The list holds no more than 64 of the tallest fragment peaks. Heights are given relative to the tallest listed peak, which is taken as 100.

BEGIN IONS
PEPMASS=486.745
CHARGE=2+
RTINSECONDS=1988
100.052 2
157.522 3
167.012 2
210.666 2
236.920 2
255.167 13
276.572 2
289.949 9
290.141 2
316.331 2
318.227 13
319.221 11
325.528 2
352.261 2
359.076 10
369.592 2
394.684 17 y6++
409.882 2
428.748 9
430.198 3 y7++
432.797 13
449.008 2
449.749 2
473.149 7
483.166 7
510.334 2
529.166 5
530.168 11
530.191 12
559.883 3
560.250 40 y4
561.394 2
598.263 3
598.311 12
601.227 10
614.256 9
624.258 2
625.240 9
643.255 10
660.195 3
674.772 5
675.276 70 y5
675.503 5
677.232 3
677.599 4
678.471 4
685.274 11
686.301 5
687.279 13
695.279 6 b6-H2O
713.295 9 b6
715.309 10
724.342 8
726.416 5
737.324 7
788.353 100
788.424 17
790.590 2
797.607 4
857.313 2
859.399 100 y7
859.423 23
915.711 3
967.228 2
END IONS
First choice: LALDY[+79.9663]GIK
How sure: 50%
Not ruled out: LAIDY[+79.9663]GIK (prob. 45%)
Measured neutral mass: 971.475 Da

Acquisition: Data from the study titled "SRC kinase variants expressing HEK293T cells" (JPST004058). Sample from Homo sapiens. Conditions of this sample: strain: HEK293T; material: cell lysate; extract: TiO2 phosphopeptide enrichment. Protease: trypsin.